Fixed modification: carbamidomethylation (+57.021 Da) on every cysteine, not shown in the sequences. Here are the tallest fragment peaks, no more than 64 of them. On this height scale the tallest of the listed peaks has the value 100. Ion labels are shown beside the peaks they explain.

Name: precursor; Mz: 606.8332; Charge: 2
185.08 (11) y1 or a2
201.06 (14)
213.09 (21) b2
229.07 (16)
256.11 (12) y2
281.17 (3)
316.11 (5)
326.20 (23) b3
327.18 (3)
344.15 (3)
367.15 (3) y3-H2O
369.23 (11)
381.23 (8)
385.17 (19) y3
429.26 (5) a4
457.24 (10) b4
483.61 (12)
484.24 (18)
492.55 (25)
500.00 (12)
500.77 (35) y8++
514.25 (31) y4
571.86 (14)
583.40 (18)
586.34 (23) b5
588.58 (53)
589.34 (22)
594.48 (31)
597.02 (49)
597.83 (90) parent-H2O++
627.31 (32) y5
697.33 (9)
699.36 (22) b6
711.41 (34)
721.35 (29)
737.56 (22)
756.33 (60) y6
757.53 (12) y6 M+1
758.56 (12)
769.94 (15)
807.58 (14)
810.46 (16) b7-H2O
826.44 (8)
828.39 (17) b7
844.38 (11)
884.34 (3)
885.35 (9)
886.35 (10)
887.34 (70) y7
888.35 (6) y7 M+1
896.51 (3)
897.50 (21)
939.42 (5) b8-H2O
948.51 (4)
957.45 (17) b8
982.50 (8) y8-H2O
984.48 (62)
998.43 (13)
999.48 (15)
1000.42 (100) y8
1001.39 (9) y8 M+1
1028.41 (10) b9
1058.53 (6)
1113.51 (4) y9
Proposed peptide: VLLMELEEAR(+10.01) - very likely, 90%
PTMs: a heavy SILAC label on R10
Mass error: +4.9 ppm
Share of listed intensity explained: 52%
Backbone bonds with an ion: 9 of 9
Protein: Nucleoprotein TPR (TPR, P12270)
Species: Homo sapiens
Precursor neutral mass: 1211.652 Da

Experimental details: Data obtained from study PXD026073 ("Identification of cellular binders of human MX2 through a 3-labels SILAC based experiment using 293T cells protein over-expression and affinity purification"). The analysed material came from Homo sapiens. Sample conditions: strain: 293T; material: cell lysate; extract: streptavidin affinity purification. The protease here was trypsin. The peptides were measured on LTQ Orbitrap Velos. Fragment m/z values are accurate only to about 0.5.